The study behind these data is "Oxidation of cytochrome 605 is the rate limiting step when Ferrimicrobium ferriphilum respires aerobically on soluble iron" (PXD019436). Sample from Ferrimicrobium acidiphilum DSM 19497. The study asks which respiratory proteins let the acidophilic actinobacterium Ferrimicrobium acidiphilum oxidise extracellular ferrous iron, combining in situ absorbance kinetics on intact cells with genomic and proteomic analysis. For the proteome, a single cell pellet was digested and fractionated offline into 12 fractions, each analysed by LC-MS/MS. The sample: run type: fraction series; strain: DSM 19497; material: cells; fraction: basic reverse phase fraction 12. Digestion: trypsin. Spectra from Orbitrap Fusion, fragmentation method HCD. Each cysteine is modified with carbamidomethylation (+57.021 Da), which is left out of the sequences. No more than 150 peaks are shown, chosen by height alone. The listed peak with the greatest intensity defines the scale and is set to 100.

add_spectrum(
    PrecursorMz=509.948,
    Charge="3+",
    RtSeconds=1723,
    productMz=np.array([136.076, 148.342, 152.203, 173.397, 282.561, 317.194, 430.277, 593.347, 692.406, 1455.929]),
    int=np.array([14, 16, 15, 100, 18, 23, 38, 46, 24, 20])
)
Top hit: GVHVVTVNEYLAAR
Conf.: good
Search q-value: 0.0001; Protein's organism: Ferrimicrobium acidiphilum; Measured neutral mass: 1526.822 Da; Stretches of unproven order: G1-T6, N8-Y10, A12-R14
Ions assigned: [(136.08, "imm(Y)"), (317.19, "y3"), (430.28, "y4"), (593.35, "b6"), (692.41, "b7")]